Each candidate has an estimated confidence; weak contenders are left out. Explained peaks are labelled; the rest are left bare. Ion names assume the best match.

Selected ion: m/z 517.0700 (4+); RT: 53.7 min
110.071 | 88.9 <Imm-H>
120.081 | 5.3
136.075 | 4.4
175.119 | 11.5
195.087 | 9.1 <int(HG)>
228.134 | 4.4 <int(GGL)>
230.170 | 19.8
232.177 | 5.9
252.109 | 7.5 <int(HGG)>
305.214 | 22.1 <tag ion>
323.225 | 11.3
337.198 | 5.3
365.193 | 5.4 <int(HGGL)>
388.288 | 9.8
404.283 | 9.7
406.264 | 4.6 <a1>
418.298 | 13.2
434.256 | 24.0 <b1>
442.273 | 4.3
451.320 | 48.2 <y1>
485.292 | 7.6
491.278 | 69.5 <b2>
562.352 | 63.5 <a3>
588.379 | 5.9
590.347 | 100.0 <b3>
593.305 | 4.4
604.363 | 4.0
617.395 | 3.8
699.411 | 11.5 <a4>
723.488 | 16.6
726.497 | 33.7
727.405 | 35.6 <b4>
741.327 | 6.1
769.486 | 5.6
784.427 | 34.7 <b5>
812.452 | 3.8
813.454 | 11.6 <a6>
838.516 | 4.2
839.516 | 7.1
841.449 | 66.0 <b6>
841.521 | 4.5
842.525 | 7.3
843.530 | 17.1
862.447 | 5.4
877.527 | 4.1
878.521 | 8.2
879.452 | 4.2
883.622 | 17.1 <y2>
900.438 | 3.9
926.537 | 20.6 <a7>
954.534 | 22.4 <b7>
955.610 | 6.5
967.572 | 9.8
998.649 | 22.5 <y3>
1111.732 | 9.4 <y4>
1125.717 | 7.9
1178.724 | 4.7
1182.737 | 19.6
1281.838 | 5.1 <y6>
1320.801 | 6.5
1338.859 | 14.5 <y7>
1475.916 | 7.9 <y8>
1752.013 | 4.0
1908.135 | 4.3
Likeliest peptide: (tmtpro)-EGVHGGLIN(deam)K(tmtpro)K(tmtpro)
Posterior probability: 0.99
Elemental formula: C74[13C]21H160N18[15N]6O25; Calculated monoisotopic mass: 2064.2513 Da; Share of listed intensity explained: 69%; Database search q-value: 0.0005; Protein: Profilin-1 (Pfn1, P62962); Taxon: Mus musculus; Neutral mass: 2064.251 Da; Order not fixed by the main ion series: none

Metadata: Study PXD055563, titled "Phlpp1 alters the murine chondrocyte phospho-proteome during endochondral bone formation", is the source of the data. The origin of the sample is Mus musculus. Cell lysis in SDS/TEAB, S-trap trypsin digestion, TMTpro labelling, basic pH fractionation into 12 concatenated fractions; part analysed as total proteome, rest Fe-NTA phosphopeptide enriched; nanoLC C18 120 min gradient, Orbitrap Eclipse DDA. Conditions of this sample: material: chondrocytes; extract: total protein (unenriched); fraction: 08. Protease: trypsin.